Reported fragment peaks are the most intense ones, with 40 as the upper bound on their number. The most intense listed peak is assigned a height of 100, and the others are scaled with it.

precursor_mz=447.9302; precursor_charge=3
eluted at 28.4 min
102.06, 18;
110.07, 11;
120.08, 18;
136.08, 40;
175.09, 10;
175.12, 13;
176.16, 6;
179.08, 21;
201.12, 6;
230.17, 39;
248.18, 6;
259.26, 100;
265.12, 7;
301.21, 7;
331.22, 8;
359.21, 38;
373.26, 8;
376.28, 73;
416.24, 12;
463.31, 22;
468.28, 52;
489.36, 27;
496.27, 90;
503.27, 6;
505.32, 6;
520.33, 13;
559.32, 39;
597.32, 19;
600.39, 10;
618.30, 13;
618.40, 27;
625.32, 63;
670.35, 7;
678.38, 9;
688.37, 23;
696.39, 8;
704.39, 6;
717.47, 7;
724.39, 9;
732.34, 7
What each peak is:
m/z 376.28: y1 +K(tmt)
m/z 489.36: y2 +I
m/z 618.40: y3 +E
m/z 717.47: y4 +V
m/z 359.21: b1 +(tmt)-E
m/z 496.27: b2 +H
m/z 625.32: b3 +E
m/z 724.39: b4 +V
m/z 600.39: y3-H2O
m/z 331.22: a1
m/z 468.28: a2
m/z 597.32: a3
m/z 696.39: a4
m/z 102.06: immonium E
m/z 110.07: immonium H
m/z 230.17: intact tag
First choice: (tmt)-EHEVEIK(tmt), secure
Chemical formula: C54[13C]8H102N12[15N]2O18
Theoretical neutral mass: 1340.7706 Da
Precursor mass error: -1.3 ppm
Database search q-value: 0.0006
From protein: Lysine--tRNA ligase (lysS, P37477)
Residues: 352-358
Species: Bacillus subtilis
Precursor neutral mass: 1340.769 Da
Order taken from the database: none

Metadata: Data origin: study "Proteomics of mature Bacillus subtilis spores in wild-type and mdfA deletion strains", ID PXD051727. The origin of the sample is Bacillus subtilis PY79. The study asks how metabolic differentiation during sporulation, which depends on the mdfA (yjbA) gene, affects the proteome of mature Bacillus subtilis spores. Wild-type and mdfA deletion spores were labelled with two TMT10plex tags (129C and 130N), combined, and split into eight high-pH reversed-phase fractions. Experimental condition: strain: PY79; material: mature spores; extract: high pH reversed-phase peptide fraction; fraction: 1. Enzymatic digestion was performed using trypsin. The peptides were measured on Orbitrap Fusion.